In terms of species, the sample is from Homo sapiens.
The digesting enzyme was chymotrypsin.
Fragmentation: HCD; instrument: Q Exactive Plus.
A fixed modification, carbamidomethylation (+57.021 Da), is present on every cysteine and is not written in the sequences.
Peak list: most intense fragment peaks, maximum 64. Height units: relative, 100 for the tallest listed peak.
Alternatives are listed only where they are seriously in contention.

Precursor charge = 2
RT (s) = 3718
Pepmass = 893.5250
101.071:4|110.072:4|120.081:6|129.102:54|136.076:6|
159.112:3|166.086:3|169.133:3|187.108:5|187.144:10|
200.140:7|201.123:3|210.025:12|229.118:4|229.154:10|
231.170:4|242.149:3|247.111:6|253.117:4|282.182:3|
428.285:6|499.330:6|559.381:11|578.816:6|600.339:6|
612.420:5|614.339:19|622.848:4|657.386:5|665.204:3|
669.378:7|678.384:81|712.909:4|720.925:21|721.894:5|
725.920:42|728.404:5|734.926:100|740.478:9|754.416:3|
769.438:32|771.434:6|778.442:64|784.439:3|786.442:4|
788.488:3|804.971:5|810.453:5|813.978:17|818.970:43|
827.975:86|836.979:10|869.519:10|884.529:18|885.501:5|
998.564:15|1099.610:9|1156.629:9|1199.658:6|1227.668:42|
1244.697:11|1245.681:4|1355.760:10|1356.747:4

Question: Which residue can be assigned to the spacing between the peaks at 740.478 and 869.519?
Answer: Difference 129.041, in line with glutamate (E) (residue mass 129.043).

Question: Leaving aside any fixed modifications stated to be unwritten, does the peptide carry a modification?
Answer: No, none to report.

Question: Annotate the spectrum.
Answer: 101.07: immonium Q; 159.11: internal SV-CO; 187.11: internal SV; 187.14: a2; 200.14: internal AK; 201.12: internal IS; 231.17: y2; 242.15: internal LQ; 428.29: internal KISV; 499.33: b4; 559.38: y5; 578.82: b10++; 612.42: b5; 614.34: b11++; 669.38: b12-H2O++; 678.38: b12++; 725.92: b13-H2O++; 734.93: b13++; 740.48: b6; 769.44: b14-H2O++; 778.44: b14++; 788.49: y8; 818.97: b15-H2O++; 827.98: b15++; 869.52: b7; 998.56: b8; 1099.61: b9; 1156.63: b10; 1227.67: b11; 1355.76: b12

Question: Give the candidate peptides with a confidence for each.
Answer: TIKRLQEETGAKISVL, 99%

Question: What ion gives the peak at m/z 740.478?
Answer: It is b6 at m/z 740.478: the first 6 residues (TIKRLQ), charge 1+.